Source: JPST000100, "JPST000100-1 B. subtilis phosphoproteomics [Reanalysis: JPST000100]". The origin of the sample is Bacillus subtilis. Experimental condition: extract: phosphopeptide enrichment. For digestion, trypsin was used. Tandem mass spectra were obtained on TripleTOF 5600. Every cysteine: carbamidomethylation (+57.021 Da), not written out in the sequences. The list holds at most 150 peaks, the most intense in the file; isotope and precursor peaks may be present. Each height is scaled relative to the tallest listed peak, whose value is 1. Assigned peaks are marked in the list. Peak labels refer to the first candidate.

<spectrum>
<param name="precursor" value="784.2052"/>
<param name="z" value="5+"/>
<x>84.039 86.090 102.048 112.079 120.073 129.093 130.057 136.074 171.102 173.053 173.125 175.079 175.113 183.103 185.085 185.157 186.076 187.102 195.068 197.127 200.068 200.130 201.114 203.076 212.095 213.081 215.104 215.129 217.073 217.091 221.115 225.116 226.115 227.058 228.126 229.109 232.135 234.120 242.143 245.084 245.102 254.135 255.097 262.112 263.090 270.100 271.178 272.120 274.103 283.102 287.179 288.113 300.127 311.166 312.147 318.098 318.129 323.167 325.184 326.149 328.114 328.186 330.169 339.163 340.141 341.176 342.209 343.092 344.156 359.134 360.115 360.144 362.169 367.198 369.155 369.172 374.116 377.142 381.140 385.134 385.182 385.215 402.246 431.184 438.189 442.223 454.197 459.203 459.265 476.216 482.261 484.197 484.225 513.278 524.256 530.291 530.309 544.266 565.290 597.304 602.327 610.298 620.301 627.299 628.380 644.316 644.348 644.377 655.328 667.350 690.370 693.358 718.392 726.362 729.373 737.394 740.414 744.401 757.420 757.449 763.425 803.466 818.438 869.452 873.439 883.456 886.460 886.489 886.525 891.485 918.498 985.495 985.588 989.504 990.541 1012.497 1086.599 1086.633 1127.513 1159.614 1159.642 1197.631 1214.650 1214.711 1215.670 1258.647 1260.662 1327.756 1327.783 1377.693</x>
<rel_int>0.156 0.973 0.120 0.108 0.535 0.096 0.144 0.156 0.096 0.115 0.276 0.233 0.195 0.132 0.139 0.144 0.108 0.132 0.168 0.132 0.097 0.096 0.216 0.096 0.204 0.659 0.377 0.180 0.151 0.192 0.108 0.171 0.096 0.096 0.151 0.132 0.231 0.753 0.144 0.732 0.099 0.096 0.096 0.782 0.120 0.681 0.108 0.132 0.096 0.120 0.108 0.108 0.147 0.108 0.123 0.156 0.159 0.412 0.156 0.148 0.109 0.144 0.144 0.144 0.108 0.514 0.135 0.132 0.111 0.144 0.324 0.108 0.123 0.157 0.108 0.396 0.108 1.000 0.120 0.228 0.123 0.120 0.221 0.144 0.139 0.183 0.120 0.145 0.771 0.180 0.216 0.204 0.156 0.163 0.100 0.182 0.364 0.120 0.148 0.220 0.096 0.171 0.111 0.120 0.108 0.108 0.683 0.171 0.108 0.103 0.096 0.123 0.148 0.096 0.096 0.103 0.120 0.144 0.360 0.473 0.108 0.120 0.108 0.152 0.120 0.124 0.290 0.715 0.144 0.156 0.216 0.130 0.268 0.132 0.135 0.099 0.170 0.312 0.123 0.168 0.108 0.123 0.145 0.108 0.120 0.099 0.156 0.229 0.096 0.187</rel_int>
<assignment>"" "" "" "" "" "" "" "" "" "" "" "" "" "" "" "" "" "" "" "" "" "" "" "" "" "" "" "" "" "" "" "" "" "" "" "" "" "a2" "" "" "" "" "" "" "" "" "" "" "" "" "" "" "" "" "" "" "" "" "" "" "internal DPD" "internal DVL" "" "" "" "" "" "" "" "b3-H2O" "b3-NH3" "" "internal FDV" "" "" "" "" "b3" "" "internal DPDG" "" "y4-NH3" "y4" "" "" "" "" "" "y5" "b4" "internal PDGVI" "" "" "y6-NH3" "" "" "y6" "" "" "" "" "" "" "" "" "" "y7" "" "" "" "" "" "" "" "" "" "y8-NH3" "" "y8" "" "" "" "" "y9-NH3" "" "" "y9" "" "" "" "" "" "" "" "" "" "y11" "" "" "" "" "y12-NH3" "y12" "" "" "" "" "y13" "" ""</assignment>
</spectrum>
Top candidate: NFDVLDEETGLADRGTFIIDPDGVIQTVEINAGGIGR
Assignment confidence: strong
Modifications: none
Formula: C170H270N46O60
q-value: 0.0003
From protein: Alkyl hydroperoxide reductase C (ahpC, P80239)
Neutral mass: 3915.990 Da